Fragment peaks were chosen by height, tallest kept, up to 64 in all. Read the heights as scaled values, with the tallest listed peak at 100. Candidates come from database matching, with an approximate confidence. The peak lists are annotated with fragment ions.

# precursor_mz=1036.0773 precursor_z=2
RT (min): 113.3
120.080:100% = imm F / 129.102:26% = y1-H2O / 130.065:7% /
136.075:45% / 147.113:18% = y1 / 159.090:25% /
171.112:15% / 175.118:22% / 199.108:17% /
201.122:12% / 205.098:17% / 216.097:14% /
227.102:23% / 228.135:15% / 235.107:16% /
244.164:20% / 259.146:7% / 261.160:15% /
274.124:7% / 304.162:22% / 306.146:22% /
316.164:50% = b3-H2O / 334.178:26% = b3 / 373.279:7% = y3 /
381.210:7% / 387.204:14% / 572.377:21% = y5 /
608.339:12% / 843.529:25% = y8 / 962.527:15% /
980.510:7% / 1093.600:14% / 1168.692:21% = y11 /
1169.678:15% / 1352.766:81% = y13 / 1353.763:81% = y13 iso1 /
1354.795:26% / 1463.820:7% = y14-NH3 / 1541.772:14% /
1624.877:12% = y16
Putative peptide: VSFLGSQPSPEVTAVAQLLK
Probability: 90%
Modifications: none
Chemical formula: C94H155N23O29
Monoisotopic mass: 2070.1361 Da
Explained intensity: 52%
From protein: COMM domain-containing protein 5 (Commd5, Q9ERR2)
Stretches of unproven order: V1-F3, G5-Q7, P8-S9, P10-V12, T13-V15, A16-Q17

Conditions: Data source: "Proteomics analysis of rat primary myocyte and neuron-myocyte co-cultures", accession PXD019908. This sample is of Rattus norvegicus origin. Proteins were cut into peptides with trypsin. Instrument = Q Exactive.